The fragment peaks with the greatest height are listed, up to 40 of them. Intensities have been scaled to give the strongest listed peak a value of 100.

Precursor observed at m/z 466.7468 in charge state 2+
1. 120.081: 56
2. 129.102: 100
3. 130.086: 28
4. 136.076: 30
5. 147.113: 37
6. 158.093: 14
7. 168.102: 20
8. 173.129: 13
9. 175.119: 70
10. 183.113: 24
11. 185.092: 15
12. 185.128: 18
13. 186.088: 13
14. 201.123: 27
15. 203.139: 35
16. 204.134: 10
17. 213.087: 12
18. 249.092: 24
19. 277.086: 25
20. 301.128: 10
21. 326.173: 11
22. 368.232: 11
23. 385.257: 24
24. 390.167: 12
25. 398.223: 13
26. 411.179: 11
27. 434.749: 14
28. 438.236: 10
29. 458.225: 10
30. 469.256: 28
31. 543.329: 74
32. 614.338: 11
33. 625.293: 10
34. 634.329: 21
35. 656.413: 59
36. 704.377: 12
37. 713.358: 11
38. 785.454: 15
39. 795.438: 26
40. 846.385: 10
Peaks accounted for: 543.329 -> y5+, 175.119 -> y1+, 656.413 -> y6+, 277.086 -> b2+, 249.092 -> a2+, 385.257 -> y3+, 785.454 -> y7+, 434.749 -> precursor-CH4SO++, 158.093 -> y1-NH3+, 390.167 -> b3+, 213.087 -> b2-CH4SO+, 368.232 -> y3-NH3+, 326.173 -> b3-CH4SO+
First choice: M[+15.9949]ELGTPLR, probability 0.99
Monoisotopic mass: 931.4797 Da; Bonds covered: 5 of 7; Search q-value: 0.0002; Measured neutral mass: 931.479 Da; Residues the ladder does not order: G4-T5, P6-L7

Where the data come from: The sample: strain: H9c2. Peptides were generated by digestion with trypsin. Fragmented by HCD.